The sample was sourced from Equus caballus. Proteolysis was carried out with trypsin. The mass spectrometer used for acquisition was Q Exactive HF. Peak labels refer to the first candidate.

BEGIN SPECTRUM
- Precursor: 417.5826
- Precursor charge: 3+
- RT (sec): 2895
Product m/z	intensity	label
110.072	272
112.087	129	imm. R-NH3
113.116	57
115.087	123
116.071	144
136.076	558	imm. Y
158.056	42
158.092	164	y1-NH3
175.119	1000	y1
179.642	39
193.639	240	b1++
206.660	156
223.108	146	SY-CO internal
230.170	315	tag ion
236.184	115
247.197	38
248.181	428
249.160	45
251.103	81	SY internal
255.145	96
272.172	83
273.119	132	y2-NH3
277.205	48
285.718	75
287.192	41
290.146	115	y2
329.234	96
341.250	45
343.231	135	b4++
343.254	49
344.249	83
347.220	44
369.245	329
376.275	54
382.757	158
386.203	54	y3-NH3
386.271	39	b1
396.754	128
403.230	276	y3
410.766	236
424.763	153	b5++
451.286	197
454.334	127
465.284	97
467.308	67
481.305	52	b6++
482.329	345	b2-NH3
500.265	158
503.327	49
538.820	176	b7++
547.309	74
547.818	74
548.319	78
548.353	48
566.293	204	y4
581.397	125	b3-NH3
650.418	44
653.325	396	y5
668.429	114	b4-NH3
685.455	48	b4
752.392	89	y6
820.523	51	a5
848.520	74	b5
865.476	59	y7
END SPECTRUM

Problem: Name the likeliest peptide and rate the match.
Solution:
- (+229.16)-RLVSYLDR | 99%

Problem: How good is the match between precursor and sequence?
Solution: Calculation gives m/z 417.5855, hence an error of -6.9 ppm.